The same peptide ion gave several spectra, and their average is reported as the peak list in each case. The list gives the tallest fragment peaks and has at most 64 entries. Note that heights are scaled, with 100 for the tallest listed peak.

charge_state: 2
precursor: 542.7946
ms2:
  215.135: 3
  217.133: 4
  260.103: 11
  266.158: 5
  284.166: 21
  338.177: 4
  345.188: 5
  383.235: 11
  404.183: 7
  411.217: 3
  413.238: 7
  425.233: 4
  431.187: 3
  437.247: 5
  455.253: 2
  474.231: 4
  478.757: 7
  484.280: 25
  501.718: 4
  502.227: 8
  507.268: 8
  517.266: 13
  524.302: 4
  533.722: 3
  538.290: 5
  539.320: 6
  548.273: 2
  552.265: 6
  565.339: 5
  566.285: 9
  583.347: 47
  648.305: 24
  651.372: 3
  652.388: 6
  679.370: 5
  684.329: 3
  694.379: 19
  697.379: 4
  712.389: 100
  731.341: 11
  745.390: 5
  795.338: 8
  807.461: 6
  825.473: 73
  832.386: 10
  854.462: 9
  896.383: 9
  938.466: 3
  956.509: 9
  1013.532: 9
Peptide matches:
1) AGMLEVTVHK [almost certain, 99%]
Modified residues: none
Theoretical neutral mass: 1083.5747 Da
Explained intensity: 69%
Bonds covered: 9 of 9
Order taken from the database: none
Assignments: 260.103 = b3, 266.158 = y2-H2O, 284.166 = y2, 338.177 = internal TVH, 383.235 = y3, 413.238 = y7 2+, 431.187 = internal GMLE, 437.247 = internal VTVH, 474.231 = a5, 478.757 = y8 2+, 484.280 = y4, 502.227 = b5, 507.268 = y9 2+, 565.339 = y5-H2O, 583.347 = y5, 684.329 = b7-H2O, 694.379 = y6-H2O, 712.389 = y6, 807.461 = y7-H2O, 825.473 = y7, 938.466 = b9, 956.509 = y8, 1013.532 = y9

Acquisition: The material is from Zea mays. For these spectra the fragmentation method was CID.